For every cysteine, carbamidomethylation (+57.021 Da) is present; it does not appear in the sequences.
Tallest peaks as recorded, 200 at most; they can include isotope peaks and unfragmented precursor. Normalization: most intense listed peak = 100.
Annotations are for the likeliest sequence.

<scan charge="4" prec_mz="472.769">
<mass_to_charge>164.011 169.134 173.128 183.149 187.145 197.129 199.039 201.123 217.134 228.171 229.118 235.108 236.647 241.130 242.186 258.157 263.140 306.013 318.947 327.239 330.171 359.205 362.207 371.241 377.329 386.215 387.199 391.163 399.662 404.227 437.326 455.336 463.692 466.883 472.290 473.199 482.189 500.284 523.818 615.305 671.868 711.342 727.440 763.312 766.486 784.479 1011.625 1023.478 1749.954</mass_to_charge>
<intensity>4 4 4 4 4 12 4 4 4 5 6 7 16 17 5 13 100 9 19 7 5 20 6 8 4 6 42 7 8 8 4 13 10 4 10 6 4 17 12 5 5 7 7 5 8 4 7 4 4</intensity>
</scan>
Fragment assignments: 263.140 y2, 362.207 y3, 523.818 y9++, 258.157 b2, 387.199 b3, 500.284 b4, 615.305 b5, 472.290 y4-H2O, 241.130 b2-NH3, 711.342 b7-H2O, 359.205 a3, 169.134 int(VP-CO), 197.129 int(VP), 201.123 int(ID-CO), 228.171 int(KV), 229.118 int(ID), 242.186 int(IK), 327.239 int(VKV), 455.336 int(KVKV)
Sequences that fit:
#1 TREIDGGLDTIKVKVPF, 90%
Modifications: none; Theoretical neutral mass: 1887.0466 Da; Matched intensity: 61%; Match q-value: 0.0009; Protein: Electron transfer flavoprotein subunit beta (etfb-1, Q9TXI4); Residues: 161-177; Species: Caenorhabditis elegans

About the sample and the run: Organism of origin: Caenorhabditis elegans. Conditions of this sample: strain: syp-4::ha(ie29); gfp::cosa-1(meIs8); genotype: HA-tagged SYP-4, GFP-tagged COSA-1; material: meiotic nuclei from germline; time: young adult (48 hours after L1); medium: peptone-enriched nematode growth medium with E. coli OP50; treatment: bait: anti-HA antibody (SYP-4::HA); extract: anti-HA immunoprecipitation, in-gel digestion. The digestion used chymotrypsin.